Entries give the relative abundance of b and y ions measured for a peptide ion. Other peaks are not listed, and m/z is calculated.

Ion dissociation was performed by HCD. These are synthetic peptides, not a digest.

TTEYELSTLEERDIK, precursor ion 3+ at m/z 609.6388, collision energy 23
147.113	2	y1
203.103	24	b2
260.197	12	y2
332.145	4	b3
502.275	1	y8^2
545.791	5	y9^2
602.333	9	y10^2
624.251	1	b5
666.854	14	y11^2
748.386	45	y12^2
784.360	2	b13^2
812.907	100	y13^2
863.431	13	y14^2

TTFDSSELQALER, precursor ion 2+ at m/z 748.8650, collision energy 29
175.119	4	y1
203.103	47	b2
304.162	17	y2
417.246	18	y3
465.198	12	b4
488.283	38	y4
616.341	40	y5
647.817	12	y11^2
729.425	48	y6
858.468	37	y7
945.500	69	y8
1032.532	82	y9
1147.559	100	y10
1294.627	87	y11

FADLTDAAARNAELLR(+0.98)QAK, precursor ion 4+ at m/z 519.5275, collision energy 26
147.113	1	y1
218.150	3	y2
219.113	26	b2
334.140	10	b3
365.235	2	y6^2
447.224	1	b4
471.604	5	y13^3
509.946	4	y14^3
543.629	29	y15^3
581.323	21	y16^3
616.378	2	y5
619.666	100	y17^3
635.865	3	y11^2
643.345	40	y18^3
643.666	46	b18^3
671.383	6	y12^2
706.902	9	y13^2
729.462	2	y6
764.416	14	y14^2
814.939	30	y15^2
858.504	1	y7
871.481	2	y16^2

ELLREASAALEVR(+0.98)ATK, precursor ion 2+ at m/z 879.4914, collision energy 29
147.113	11	y1
243.134	4	b2
248.160	23	y2
319.198	100	y3
471.256	14	b9^2
476.283	21	y4
527.798	15	b10^2
575.351	7	y5
592.320	28	b11^2
641.854	12	b12^2
704.394	7	y6
712.399	4	b6
799.431	6	b7
814.970	6	y15^2
870.468	79	b8
941.505	26	b9
1054.589	24	b10
1183.632	74	b11
1282.700	37	b12
1439.785	15	b13
1510.822	15	b14

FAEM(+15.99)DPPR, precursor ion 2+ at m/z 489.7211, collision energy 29
175.119	13	y1
219.113	26	b2
272.172	6	y2
316.147	3	y5^2
348.155	8	b3
369.224	100	y3
380.668	5	y6^2
416.187	2	y7^2
484.251	12	y4
610.218	7	b5
631.287	17	y5
760.329	30	y6
831.367	17	y7

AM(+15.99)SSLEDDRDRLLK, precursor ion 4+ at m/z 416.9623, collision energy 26
147.113	4	y1
219.080	13	b2
265.195	2	y4^2
267.508	6	y6^3
305.851	56	y7^3
306.112	2	b3
344.193	6	y8^3
387.207	5	y9^3
393.144	2	b4
400.759	6	y6^2
424.902	16	y10^3
453.912	19	y11^3
458.272	25	y7^2
482.923	60	y12^3
515.786	13	y8^2
529.382	2	y4
531.935	11	y13^3
580.307	61	y9^2
636.849	100	y10^2
680.365	54	y11^2
723.881	10	y12^2

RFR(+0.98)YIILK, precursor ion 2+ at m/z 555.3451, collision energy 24
147.113	65	y1
260.197	71	y2
369.208	22	b5^2
373.281	16	y3
425.750	20	b6^2
482.292	5	b7^2
624.325	8	b4
649.428	3	y5
737.409	43	b5
850.493	100	b6
963.577	72	b7

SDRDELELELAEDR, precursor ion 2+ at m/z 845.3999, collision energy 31
175.119	54	y1
203.066	3	b2
290.146	41	y2
359.167	10	b3
419.188	4	y3
474.194	14	b4
479.727	1	b8^2
490.226	9	y4
544.249	4	b9^2
600.791	1	b10^2
603.237	7	b5
716.321	7	b6
732.352	8	y6
744.370	100	y12^2
801.884	4	y13^2
958.448	6	b8
974.479	16	y8
1200.574	7	b10
1216.606	13	y10
1271.611	7	b11
1331.633	14	y11
1400.654	23	b12
1515.681	28	b13

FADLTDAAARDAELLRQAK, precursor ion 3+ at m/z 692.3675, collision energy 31
147.113	2	y1
219.113	28	b2
334.140	46	b3
364.742	1	y6^2
447.224	3	b4
464.782	3	y8^2
548.271	3	b5
600.346	1	y10^2
615.394	2	y5
635.865	4	y11^2
663.298	1	b6
671.383	7	y12^2
706.902	29	y13^2
728.478	3	y6
764.416	32	y14^2
814.939	75	y15^2
857.520	1	y7
865.447	7	b16^2
871.481	33	y16^2
928.557	4	y8
928.995	100	y17^2
964.513	37	y18^2
964.995	36	b18^2
1043.584	1	y9

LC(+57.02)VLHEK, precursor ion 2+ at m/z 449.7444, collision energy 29
147.113	12	y1
274.122	44	b2
276.155	15	y2
373.190	14	b3
393.202	36	y6^2
413.214	38	y3
526.298	38	y4
625.367	100	y5
752.376	3	b6
785.397	85	y6

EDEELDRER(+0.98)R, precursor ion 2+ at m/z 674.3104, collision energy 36
175.119	100	y1
245.077	16	b2
332.204	23	y2
366.691	2	y5^2
374.119	11	b3
423.233	8	y6^2
461.247	4	y3
487.754	9	y7^2
503.162	5	b4
552.276	37	y8^2
609.789	6	y9^2
617.348	1	y4
731.273	2	b6
887.374	11	b7
1016.417	20	b8
1173.502	2	b9